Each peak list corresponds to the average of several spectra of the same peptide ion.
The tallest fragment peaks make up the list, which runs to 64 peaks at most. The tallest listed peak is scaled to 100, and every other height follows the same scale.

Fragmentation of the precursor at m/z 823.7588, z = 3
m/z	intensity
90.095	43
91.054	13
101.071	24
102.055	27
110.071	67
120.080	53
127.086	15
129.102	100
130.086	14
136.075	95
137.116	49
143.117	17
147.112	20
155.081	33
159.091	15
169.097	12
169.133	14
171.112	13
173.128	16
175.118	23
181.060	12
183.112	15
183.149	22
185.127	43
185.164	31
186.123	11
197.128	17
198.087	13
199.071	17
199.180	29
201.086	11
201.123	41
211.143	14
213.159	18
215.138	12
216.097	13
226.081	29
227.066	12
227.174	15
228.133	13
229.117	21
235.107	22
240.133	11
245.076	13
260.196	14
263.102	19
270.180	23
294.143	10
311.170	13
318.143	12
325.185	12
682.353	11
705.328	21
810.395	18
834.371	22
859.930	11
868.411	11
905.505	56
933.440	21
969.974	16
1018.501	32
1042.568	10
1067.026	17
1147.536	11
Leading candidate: DLKAN[+0.9840]GANTVIGPLNWDEKGDLK (prob. 0.45); DLKANGAN[+0.9840]TVIGPLNWDEKGDLK (prob. 0.10)
Ion assignments (top candidate): 102.055 (imm(E)); 129.102 (y1-H2O); 130.086 (y1-NH3); 147.112 (y1); 159.091 (imm(W)); 201.123 (a2); 229.117 (b2); 260.196 (y2); 868.411 (b9-H2O)

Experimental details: The sample is from Escherichia coli. Note that fragmentation was by HCD.